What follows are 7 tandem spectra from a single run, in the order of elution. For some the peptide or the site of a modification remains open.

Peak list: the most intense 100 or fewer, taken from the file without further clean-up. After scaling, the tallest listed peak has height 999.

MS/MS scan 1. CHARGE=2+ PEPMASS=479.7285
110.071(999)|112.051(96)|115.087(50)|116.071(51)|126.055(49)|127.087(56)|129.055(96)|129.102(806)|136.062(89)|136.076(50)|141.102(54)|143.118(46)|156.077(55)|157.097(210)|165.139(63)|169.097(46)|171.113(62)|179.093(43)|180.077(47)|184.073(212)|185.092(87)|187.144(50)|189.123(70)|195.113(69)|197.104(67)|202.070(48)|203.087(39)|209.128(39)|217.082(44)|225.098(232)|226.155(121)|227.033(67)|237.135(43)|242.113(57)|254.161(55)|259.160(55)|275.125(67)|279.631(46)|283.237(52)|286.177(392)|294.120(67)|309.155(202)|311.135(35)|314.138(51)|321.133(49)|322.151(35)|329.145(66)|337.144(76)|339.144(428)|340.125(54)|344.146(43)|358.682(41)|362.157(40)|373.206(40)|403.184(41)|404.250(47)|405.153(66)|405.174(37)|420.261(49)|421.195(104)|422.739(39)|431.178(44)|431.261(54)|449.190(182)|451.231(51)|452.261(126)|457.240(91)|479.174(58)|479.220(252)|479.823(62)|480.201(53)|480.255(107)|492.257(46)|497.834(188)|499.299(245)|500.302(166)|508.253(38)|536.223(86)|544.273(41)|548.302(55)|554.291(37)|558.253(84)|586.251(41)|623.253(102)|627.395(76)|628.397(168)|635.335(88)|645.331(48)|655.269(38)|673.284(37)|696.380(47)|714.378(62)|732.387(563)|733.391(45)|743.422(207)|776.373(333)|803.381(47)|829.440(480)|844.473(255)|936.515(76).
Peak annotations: 110.071 = immonium H, 171.113 = y2-H2O, 189.123 = y2, 197.104 = a2, 225.098 = b2, 242.113 = int(SPG), 286.177 = y3, 294.120 = b3-H2O, 322.151 = int(HSP), 337.144 = b6++, 344.146 = int(SHH-H2O), 358.682 = y7-H2O++, 362.157 = int(SHH), 373.206 = y4, 405.174 = b8-H2O++, 421.195 = a4, 431.178 = b4-H2O, 449.190 = b4, 492.257 = y5-H2O, 558.253 = a5, 586.251 = b5, 655.269 = b6-H2O, 673.284 = b6, 803.381 = y8-H2O
Ranked matches: {"HSSHHSPGL": "85%", "anything else": "15%"}
Likely also present: KPPSGSKSGL, charge 2, m/z 479.27; its peaks: 226.155 = b2, 404.250 = y4, 548.302 = y6, 554.291 = b6, 635.335 = y7, 732.387 = y8, 829.440 = y9

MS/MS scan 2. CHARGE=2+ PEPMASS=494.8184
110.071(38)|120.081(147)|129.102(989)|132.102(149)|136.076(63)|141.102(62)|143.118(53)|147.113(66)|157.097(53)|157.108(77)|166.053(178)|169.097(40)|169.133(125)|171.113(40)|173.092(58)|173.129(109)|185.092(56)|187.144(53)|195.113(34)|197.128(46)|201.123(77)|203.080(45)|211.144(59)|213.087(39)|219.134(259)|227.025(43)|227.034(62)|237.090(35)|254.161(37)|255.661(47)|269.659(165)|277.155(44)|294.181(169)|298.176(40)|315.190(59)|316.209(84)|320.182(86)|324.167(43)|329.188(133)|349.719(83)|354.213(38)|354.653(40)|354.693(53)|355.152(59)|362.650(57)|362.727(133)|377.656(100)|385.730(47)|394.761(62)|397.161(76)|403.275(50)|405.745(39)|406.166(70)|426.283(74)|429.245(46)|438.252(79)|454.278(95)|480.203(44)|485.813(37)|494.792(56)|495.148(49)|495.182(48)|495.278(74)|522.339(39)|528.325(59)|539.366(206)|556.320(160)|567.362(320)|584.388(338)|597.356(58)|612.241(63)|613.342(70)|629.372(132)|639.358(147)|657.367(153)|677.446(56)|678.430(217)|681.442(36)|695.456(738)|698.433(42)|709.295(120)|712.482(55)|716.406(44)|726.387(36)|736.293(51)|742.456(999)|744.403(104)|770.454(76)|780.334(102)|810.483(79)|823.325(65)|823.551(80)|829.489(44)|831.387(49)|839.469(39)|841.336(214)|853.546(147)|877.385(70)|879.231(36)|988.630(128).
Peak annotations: 120.081 = immonium F, 254.161 = b2, 277.155 = y2-NH3, 294.181 = y2, 316.209 = y5-NH3++, 324.167 = b3-NH3, 403.275 = b7-H2O++, 426.283 = a4, 454.278 = b4, 485.813 = parent-H2O++, 539.366 = a5, 567.362 = b5, 677.446 = b6-H2O, 678.430 = b6-NH3, 695.456 = b6, 823.551 = b7, 988.630 = parent
Ranked matches: {"RPSLLKKF": "80%", "anything else": "20%"}

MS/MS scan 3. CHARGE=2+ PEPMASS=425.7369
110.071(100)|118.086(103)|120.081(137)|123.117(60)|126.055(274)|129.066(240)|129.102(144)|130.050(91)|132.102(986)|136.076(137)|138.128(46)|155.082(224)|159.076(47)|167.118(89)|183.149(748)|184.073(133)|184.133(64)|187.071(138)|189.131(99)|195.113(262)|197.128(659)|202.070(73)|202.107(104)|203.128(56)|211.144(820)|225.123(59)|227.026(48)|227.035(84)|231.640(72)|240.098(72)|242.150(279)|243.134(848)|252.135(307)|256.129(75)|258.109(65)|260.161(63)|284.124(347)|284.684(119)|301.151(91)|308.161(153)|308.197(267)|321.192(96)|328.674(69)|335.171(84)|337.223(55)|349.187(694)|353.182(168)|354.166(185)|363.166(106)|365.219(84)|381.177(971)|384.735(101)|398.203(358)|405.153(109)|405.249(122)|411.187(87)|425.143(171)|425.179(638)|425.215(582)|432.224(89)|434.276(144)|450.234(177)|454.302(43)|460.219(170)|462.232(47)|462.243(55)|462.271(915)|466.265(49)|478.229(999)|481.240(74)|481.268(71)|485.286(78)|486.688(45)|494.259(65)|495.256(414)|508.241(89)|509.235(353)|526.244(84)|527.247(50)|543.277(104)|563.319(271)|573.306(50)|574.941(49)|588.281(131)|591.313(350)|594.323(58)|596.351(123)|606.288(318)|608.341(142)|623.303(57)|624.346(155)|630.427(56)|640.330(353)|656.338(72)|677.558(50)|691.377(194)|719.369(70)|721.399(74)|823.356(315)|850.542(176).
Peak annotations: none
Ranked matches: no confident match

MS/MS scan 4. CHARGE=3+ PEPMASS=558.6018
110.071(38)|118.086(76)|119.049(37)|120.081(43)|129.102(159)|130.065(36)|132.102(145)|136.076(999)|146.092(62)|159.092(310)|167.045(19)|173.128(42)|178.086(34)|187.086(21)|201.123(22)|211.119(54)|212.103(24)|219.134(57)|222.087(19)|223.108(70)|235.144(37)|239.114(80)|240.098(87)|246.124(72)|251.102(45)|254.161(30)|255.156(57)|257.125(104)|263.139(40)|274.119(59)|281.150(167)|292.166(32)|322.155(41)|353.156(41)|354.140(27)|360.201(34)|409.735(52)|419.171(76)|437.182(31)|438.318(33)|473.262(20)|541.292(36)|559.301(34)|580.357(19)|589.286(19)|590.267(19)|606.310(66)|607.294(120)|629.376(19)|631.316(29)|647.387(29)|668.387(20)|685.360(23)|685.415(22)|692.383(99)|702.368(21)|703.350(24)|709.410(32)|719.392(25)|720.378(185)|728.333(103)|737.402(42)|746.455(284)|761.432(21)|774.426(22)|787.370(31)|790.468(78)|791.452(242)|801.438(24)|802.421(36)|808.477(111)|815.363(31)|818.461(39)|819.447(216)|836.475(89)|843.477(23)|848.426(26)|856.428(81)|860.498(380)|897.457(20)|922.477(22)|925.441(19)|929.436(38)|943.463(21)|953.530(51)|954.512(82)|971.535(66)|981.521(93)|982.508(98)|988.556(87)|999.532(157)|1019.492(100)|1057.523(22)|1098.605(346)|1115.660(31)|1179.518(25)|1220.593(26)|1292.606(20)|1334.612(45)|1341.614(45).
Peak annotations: none
Ranked matches: none found
Several fragments fit a peptide of similar m/z: QQNPRLVYV, charge 2, m/z 558.81; its peaks: 118.086 = y1, 257.125 = b2, 281.150 = y2, 737.402 = b6, 746.455 = y6, 836.475 = b7, 860.498 = y7, 988.556 = y8, 999.532 = b8

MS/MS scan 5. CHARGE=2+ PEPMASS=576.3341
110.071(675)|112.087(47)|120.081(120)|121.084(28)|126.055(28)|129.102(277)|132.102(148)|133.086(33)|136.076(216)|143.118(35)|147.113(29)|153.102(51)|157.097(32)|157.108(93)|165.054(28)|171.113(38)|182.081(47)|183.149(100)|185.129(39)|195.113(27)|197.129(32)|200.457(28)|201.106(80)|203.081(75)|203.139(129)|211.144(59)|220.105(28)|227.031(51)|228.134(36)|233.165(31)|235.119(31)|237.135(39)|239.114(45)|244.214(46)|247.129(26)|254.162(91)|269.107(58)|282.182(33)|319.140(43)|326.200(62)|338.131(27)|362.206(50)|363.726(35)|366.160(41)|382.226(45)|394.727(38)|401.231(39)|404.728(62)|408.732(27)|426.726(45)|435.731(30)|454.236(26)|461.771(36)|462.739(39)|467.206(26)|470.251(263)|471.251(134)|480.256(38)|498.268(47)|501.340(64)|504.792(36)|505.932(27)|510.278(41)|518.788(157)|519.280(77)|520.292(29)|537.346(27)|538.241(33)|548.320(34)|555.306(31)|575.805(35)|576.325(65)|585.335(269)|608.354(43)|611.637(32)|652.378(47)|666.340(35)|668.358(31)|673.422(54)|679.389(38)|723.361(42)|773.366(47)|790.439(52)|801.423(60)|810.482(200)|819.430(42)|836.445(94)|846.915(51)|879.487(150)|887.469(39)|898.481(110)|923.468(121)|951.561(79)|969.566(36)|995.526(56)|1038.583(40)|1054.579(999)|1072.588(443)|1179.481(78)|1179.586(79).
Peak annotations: 110.071 = immonium H, 132.102 = y1, 183.149 = a2, 185.129 = y2-H2O, 203.139 = y2, 211.144 = b2, 366.160 = int(PMH), 467.206 = int(PMHT), 501.340 = y5, 538.241 = int(PMHTA), 666.340 = int(PMHTAK), 673.422 = y7, 810.482 = y8, 836.445 = b8, 1038.583 = y10
Ranked matches: {"IPMHTAKGLAL": "98%"}

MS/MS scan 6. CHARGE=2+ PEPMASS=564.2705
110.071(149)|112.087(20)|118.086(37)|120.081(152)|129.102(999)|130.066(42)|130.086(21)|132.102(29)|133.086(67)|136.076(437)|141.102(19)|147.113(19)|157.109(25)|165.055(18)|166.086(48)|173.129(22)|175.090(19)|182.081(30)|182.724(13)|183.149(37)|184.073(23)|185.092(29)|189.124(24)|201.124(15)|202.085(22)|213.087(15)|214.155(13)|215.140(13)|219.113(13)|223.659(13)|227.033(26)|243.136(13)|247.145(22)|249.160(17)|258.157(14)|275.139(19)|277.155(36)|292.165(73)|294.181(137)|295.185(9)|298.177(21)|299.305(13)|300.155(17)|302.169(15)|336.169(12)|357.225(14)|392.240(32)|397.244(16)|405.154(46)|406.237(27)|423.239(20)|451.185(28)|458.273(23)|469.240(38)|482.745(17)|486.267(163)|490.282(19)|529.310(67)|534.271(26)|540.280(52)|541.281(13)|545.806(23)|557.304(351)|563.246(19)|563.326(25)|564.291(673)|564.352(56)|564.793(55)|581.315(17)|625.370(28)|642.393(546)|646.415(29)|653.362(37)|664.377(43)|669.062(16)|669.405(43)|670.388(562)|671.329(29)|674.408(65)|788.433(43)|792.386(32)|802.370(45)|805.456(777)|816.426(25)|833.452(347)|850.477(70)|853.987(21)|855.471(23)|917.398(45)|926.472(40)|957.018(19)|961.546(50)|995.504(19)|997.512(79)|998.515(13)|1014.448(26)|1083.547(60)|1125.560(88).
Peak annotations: 110.071 = immonium H, 112.087 = immonium R-NH3, 132.102 = y1, 183.149 = a2, 298.177 = a3, 336.169 = y5++, 534.271 = y4, 671.329 = y5, 802.370 = y6, 917.398 = y7, 1014.448 = y8
Ranked matches: {"LPDMHMRDL": "75%", "anything else": "25%"}
Likely also present: RTVEALYKF, charge 2, m/z 563.82; its peaks: 166.086 = y1, 258.157 = b2, 294.181 = y2, 357.225 = b3, 486.267 = b4, 557.304 = b5, 670.388 = b6, 833.452 = b7, 961.546 = b8

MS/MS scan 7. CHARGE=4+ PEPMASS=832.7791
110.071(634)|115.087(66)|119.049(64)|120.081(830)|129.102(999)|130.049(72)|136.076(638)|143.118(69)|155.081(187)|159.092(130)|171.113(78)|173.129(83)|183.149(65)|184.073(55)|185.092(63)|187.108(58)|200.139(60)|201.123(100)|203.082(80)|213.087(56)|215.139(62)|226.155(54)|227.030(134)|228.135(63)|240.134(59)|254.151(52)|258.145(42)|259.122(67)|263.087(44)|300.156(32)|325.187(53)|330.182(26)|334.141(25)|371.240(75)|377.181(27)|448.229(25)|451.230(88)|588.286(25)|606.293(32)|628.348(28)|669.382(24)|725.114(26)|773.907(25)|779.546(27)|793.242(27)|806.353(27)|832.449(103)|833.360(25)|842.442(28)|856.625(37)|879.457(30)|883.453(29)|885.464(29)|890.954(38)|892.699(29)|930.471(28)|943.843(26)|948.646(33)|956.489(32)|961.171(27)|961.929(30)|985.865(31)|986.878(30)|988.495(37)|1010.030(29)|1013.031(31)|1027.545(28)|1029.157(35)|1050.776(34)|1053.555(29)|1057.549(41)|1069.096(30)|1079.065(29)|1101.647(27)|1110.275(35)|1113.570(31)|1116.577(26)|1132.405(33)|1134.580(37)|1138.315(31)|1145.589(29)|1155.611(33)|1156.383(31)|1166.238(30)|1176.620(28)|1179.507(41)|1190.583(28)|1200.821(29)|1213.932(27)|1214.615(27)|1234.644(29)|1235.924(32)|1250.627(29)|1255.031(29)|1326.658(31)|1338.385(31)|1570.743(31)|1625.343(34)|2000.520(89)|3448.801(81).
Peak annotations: none
Ranked matches: no peptide assigned

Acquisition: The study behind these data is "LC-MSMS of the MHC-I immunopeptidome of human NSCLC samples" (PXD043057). Source organism: Homo sapiens. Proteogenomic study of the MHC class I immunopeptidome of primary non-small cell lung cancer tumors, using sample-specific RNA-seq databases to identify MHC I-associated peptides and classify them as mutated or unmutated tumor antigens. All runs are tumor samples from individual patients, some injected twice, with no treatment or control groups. The sample: material: lung tumor tissue; clinical group: non-small cell lung carcinoma; extract: MHC class I immunoprecipitation (W6/32), eluted peptides. The peptides went into the measurement without being digested by a protease. The mass spectrometer used for acquisition was orbitrap.